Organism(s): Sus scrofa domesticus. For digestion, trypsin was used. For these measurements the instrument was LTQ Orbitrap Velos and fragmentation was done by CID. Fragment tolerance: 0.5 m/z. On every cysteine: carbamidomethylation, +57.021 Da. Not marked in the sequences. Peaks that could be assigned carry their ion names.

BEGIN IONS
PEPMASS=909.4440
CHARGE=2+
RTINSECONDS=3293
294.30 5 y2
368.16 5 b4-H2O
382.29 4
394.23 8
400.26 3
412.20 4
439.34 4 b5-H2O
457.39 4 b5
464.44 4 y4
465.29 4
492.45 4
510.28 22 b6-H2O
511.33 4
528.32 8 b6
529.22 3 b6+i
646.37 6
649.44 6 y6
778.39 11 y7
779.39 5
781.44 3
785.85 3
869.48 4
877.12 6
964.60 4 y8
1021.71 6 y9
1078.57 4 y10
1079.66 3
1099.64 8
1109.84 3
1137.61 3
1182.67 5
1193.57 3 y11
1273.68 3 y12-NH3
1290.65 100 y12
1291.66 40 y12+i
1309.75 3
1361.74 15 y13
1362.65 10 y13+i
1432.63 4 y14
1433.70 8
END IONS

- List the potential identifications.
  GTVQAAPDGGWEGQAVFK 0.99

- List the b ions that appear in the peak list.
  b5 and b6.

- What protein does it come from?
  GRAM domain-containing protein (A0A4X1W2B9), residues 86 to 103 (not unique: other genes encoding it, 8).